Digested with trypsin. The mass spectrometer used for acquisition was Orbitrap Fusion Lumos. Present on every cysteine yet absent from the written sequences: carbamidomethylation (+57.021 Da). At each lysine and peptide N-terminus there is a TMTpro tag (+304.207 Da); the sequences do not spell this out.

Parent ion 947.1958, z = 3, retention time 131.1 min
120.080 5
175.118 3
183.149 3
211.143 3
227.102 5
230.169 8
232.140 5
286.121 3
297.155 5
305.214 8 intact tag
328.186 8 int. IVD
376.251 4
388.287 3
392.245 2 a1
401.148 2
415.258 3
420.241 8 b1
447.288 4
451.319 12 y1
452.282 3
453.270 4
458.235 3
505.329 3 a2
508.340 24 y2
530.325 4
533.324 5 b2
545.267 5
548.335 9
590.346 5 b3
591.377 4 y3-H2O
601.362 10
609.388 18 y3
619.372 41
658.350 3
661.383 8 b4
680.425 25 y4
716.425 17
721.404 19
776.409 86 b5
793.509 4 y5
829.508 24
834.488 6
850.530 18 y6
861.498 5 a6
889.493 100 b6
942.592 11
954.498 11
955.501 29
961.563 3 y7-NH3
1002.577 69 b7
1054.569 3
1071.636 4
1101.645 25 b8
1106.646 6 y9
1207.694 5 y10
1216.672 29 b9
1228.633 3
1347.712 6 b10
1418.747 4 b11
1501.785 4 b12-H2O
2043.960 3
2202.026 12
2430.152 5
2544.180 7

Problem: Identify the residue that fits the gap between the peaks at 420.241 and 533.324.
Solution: The gap is 113.083, which matches leucine or isoleucine (L/I), residue mass 113.084.

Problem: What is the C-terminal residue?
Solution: Lysine (K).

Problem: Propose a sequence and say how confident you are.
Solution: DLGADIIVDMATLTGAQGIATGK
Assignment confidence: 99%

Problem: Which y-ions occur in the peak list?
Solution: y1, y2, y3, y4, y5, y6, y9 and y10.

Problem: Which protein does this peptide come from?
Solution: Probable aminopeptidase NPEPL1 (Npepl1, Q6NSR8), residues 359 to 381.

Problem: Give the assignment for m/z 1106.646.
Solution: The peak at m/z 1106.646 is the ion y9, which here means the last 9 residues (GAQGIATGK), charge 1+.